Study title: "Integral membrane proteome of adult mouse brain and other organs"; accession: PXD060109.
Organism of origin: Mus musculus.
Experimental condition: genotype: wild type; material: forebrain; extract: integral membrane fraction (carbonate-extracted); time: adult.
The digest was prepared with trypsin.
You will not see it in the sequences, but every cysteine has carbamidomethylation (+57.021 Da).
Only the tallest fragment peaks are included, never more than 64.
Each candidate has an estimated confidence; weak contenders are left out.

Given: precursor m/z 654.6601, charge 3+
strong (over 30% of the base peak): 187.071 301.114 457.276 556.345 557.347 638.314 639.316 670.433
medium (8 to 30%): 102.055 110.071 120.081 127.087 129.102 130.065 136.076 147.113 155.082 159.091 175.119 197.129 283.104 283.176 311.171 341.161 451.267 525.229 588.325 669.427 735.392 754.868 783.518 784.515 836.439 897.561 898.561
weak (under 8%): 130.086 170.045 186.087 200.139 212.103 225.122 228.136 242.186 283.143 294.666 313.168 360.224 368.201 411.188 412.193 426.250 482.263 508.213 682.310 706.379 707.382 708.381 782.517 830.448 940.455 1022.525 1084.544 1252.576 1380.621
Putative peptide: GPWLKQDDWTFHYLR
Confidence in the match: very strong, 99%
Alternative assignments: none in contention
Modified residues: none | Formula: C94H128N24O23 | Calculated mass: 1960.9584 Da | Bond coverage: 11 of 14 | Organism: Mus musculus | Neutral mass: 1960.958 Da | Residues whose order the peaks leave open: G1-P2, Y13-L14
Labelled peaks: 110.071 immonium H, 120.081 immonium F, 127.087 a2, 136.076 immonium Y, 155.082 b2, 159.091 immonium W, 175.119 y1, 294.666 y4^2, 313.168 a3, 341.161 b3, 368.201 y5^2, 451.267 y3, 588.325 y4, 682.310 y10-17^2, 735.392 y5, 754.868 y11^2, 836.439 y6, 940.455 b8, 1022.525 y7, 1252.576 y9, 1380.621 y10